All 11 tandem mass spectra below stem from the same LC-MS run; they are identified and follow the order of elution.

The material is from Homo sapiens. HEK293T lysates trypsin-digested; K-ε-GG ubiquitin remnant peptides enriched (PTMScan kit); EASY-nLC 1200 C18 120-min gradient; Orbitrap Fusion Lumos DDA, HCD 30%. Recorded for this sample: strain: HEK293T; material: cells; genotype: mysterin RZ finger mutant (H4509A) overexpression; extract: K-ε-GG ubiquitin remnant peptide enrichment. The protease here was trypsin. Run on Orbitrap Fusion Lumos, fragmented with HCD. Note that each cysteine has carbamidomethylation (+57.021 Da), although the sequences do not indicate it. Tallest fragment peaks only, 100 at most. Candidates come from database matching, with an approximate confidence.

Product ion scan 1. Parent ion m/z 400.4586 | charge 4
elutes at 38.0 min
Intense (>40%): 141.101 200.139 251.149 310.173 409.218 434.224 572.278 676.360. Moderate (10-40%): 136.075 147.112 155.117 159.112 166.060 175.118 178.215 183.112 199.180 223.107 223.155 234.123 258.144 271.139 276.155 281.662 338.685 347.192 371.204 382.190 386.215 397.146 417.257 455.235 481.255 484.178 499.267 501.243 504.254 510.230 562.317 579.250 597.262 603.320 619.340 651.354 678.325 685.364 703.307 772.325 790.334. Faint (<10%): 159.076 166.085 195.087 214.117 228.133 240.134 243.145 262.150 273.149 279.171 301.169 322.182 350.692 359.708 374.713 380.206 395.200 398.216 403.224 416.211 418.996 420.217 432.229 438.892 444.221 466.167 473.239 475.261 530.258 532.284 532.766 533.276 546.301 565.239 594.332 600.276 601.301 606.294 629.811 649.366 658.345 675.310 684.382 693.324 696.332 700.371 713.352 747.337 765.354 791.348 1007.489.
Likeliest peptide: NIIHGSDSVK[GG]SAEK
Posterior probability: 0.99
Peak annotations: y1 (147.112), a2 (200.139), b2 (228.133), y2-H2O (258.144), y2 (276.155), y5++ (338.685), y3 (347.192), int IHGS (395.200), int HGSD (397.146), y4-H2O (416.211), y4 (434.224), int K[GG]SAE (530.258), y9++ (532.766), y11++ (629.811), y5-H2O (658.345), y5 (676.360)

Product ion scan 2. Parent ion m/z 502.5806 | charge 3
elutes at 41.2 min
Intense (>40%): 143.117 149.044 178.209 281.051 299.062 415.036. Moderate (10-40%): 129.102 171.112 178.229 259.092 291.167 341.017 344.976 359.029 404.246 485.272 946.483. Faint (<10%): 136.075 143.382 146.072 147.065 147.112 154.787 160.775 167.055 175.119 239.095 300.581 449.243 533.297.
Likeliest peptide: AVEEMNGK[GG]EISGK
Posterior probability: 0.99
Peak annotations: y1-H2O (129.102), a2 (143.117), y1 (147.112), b2 (171.112), y3 (291.167), y4 (404.246), y5 (533.297), y8 (946.483)

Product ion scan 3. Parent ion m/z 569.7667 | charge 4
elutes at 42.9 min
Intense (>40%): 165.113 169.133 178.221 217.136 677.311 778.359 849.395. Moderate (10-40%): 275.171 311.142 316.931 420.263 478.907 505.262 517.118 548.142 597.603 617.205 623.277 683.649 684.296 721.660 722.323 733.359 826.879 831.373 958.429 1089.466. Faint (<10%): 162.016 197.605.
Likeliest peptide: LMELHGEGSSSGK[GG]ATGDETGAK
Posterior probability: 0.90
Peak annotations: a2 (217.136), y3 (275.171), y5 (505.262), y7 (677.311), y21+++ (721.660), y8 (778.359), y17++ (826.879), y9 (849.395)

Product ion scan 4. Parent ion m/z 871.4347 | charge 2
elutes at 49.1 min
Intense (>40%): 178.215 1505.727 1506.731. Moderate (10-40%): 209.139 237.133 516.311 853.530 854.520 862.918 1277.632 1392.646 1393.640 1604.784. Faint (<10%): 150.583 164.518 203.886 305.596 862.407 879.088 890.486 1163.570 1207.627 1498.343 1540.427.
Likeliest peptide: HVLDNSGEWSVTK[GG]R
Posterior probability: 0.90
Peak annotations: a2 (209.139), b2 (237.133), p-NH3++ (862.918), y6 (890.486), y9 (1163.570), y10 (1277.632), y11 (1392.646), y11 isotope (1393.640), y12 (1505.727), y12 isotope (1506.731), y13 (1604.784)

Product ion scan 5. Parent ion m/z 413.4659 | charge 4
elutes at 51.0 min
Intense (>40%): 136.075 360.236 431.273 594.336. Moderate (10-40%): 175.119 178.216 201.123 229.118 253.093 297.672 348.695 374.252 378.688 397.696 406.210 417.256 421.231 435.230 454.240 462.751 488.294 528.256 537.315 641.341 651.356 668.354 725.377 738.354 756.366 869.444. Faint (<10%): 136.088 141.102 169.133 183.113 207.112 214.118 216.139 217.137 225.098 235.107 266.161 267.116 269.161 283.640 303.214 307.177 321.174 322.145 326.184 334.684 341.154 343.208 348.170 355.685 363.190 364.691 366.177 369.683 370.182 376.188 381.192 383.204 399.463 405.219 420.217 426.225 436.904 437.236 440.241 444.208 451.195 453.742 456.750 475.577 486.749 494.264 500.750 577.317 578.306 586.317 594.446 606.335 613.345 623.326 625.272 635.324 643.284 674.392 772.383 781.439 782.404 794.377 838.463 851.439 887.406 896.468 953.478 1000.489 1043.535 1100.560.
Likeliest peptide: LDHKFDLMYAK[GG]R
Posterior probability: 0.99
Peak annotations: Imm-Y (136.075), y1 (175.119), a2 (201.123), b2 (229.118), b5++ (321.174), y4++ (326.184), b3-H2O (348.170), b3 (366.177), b6-H2O++ (369.683), int FDL (376.188), b6++ (378.688), y2 (417.256), b7-H2O++ (426.225), b7++ (435.230), y3 (488.294), b8++ (500.750), int DHKF (528.256), a5 (613.345), b5-H2O (623.326), b5 (641.341), y4 (651.356), b6-H2O (738.354), b6 (756.366), y5 (782.404), b7-H2O (851.439), b7 (869.444), b8 (1000.489)

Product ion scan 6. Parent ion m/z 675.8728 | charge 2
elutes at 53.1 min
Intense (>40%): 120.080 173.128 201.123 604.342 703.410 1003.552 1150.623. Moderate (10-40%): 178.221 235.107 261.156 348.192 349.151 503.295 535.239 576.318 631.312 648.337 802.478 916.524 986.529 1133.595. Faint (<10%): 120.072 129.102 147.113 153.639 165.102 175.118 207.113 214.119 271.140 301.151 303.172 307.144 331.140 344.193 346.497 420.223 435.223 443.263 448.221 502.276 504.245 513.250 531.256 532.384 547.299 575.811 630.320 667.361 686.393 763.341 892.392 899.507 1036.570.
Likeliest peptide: SLFSNVVTK[GG]NK
Posterior probability: 0.99
Peak annotations: Imm-F (120.080), y1-H2O (129.102), y1 (147.113), a2 (173.128), b2 (201.123), int FS-CO (207.113), int NV (214.119), int FS (235.107), y2 (261.156), int SNV (301.151), int FSN-H2O (331.140), int TK[GG] (344.193), b3 (348.192), int FSN (349.151), b4 (435.223), int VTK[GG] (443.263), int FSNV (448.221), y8++ (502.276), y3 (503.295), b5-H2O (531.256), y9++ (575.811), y4 (604.342), b6-H2O (630.320), b6-NH3 (631.312), b6 (648.337), p-NH3++ (667.361), y5 (703.410), y6 (802.478), y7 (916.524), y8-NH3 (986.529), y8 (1003.552), y9-NH3 (1133.595), y9 (1150.623)

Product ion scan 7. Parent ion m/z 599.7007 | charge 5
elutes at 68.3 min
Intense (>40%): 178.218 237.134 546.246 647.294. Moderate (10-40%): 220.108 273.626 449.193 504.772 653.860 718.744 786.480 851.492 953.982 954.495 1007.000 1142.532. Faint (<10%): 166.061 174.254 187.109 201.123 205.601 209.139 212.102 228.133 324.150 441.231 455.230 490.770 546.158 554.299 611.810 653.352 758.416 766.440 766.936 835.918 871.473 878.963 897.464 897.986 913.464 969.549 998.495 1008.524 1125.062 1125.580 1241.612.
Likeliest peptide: VHPEGK[GG]FVVDVDKNIDINDVTPNCR
Posterior probability: 0.90
Peak annotations: int VT (201.123), a2 (209.139), int PN (212.102), int NI (228.133), b2 (237.134), y4++ (273.626), y5++ (324.150), b11+++ (441.231), y3 (449.193), b7++ (455.230), b8++ (504.772), y4 (546.246), b9++ (554.299), b10++ (611.810), y5 (647.294), b16++ (953.982), b8 (1008.524), b19++ (1125.062)

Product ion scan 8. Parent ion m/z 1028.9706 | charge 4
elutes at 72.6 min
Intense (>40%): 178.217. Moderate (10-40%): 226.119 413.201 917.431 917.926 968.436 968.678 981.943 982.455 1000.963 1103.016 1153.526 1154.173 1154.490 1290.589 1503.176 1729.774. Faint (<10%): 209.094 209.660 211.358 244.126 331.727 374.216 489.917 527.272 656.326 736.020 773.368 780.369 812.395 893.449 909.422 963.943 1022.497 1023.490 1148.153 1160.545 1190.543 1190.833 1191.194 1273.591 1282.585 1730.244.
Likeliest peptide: DKPSVEPVEEYDYEDLK[GG]ESSNSVSNHQLSGFDQAR
Posterior probability: 0.90
Peak annotations: b2-H2O (226.119), b2 (244.126), y3 (374.216), int PSVE (413.201), b5 (527.272), b6 (656.326), y14++ (773.368), y7 (780.369), y8 (893.449), y17++ (917.431), y17++ isotope (917.926), y18++ (981.943), y19++ (1103.016), b11 (1273.591), y33+++ (1290.589), y16-NH3 (1729.774), b30-H2O++ (1730.244)

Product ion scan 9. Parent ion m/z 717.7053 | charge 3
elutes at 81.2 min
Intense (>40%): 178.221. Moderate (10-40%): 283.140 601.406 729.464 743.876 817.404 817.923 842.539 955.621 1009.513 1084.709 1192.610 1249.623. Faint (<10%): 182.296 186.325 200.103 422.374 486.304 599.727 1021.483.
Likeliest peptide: VDM[Oxidation]TFEEEAQLLQLK[GG]VK
Posterior probability: 0.85
Peak annotations: y4 (601.406), y5 (729.464), y6 (842.539), y7 (955.621)

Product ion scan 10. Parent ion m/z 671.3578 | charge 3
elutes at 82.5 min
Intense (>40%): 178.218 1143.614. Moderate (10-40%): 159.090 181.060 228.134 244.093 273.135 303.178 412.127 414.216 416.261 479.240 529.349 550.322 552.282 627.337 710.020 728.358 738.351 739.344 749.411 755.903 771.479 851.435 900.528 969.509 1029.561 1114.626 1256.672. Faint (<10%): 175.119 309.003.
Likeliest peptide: QDVLNWLNEEK[GG]IIQR
Posterior probability: 0.99
Peak annotations: Imm-W (159.090), y1 (175.119), int LN (228.134), b2 (244.093), y2 (303.178), int LNW (414.216), y3 (416.261), y4 (529.349), b5-H2O (552.282), b6-H2O (738.351), b6-NH3 (739.344), y5 (771.479), b7-H2O (851.435), y6 (900.528), y7 (1029.561), y8 (1143.614)

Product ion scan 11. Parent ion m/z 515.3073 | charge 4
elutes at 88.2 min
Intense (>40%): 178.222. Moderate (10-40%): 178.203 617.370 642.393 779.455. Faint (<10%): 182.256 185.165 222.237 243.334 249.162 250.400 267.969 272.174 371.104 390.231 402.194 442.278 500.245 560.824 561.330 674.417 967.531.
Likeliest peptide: VIK[GG]GAEILEVLHSLPAVR
Posterior probability: 0.90
Peak annotations: a2 (185.165), y7++ (390.231), y4 (442.278), int K[GG]GAE (500.245), y10++ (560.824), y10++ isotope (561.330), y11++ (617.370), y6 (642.393), y7 (779.455)